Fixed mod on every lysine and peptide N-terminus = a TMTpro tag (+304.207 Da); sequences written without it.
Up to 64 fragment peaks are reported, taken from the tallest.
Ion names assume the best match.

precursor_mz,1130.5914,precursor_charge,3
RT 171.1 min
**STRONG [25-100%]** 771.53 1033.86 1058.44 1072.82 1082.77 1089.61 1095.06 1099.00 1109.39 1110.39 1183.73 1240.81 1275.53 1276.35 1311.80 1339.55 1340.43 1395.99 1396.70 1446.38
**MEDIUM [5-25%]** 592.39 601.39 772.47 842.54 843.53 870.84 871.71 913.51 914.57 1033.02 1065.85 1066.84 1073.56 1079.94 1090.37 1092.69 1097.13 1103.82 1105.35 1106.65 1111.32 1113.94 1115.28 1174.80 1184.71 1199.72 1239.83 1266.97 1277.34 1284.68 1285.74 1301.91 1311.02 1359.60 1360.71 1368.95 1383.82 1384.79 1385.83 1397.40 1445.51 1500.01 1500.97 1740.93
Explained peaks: 1110.39 y20(2+), 1058.44 b8, 1109.39 b18(2+), 771.53 y7, 601.39 y5, 842.54 y8, 913.51 y9, 870.84 b14(2+), 1383.82 b11, 1384.79 b11 M+1, 592.39 b3, 1073.56 b17(2+), 1284.68 b10
Plausible peptides:
* ASEPGLAQLLVDQIYENAM[+15.9949]IAAGLVDDPR (confidence 0.90)
PTMs: oxidation on M19
Molecular formula: C142[13C]7H242N36[15N]2O49S
Monoisotopic mass: 3388.7509 Da
Error: +0.4 ppm
From protein: Heat shock protein 75 kDa, mitochondrial (TRAP1, Q12931)
Organism: Homo sapiens

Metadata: Organism of origin: Homo sapiens. Sample conditions: strain: HEK293T; material: cultured cells; extract: AHA-labelled newly synthesized proteins, streptavidin enrichment. The digest was prepared with trypsin. MS instrument: Orbitrap Fusion Lumos | fragmentation: CID. The fragment scans are low resolution (about ±0.5 m/z).